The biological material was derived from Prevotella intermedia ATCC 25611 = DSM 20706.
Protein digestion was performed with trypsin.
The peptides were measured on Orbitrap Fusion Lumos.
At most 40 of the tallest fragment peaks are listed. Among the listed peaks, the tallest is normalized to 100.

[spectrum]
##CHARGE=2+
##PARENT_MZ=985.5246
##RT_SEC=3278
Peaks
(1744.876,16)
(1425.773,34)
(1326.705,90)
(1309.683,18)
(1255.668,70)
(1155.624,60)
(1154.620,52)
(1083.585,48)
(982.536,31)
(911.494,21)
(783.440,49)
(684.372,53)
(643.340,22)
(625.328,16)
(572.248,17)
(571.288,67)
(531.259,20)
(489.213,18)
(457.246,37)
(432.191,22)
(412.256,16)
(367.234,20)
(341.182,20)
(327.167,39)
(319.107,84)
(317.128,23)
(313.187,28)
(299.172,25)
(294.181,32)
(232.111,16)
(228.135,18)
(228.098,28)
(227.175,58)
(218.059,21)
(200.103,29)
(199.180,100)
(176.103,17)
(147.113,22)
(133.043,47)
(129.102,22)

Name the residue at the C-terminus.
K (lysine).

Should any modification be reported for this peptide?
Yes. What should be reported: carbamidomethylation on C5.

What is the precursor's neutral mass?
Multiplying (m/z − 1.00728) by 2 gives a neutral mass of 1969.035 Da.

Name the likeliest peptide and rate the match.
LITGC[Carbamidomethyl]VATATAQVLNYFK, 99%

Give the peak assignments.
{"147.113": "y1", "294.181": "y2", "457.246": "y3", "571.288": "y4", "684.372": "y5", "783.440": "y6", "911.494": "y7", "982.536": "y8", "1083.585": "y9", "1154.620": "y10", "1255.668": "y11", "1326.705": "y12", "1425.773": "y13", "227.175": "b2", "129.102": "y1-18", "1309.683": "y12-17", "367.234": "b4-18", "199.180": "a2", "200.103": "int. AQ", "218.059": "int. GC[Carbamidomethyl]", "228.135": "int. QV", "299.172": "int. AQV", "317.128": "int. GC[Carbamidomethyl]V", "319.107": "int. TGC[Carbamidomethyl]", "412.256": "int. AQVL", "432.191": "int. ITGC[Carbamidomethyl]", "133.043": "immonium C(cam)", "1155.624": "y10 isotope"}

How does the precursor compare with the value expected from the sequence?
The calculated m/z equals 985.5244; accordingly, the error equals +0.2 ppm.

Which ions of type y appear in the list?
y1, y2, y3, y4, y5, y6, y7, y8, y9, y10, y11, y12 and y13.

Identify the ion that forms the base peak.
m/z 199.180 is due to a2, that is, the first 2 residues (LI), charge 1+, minus CO.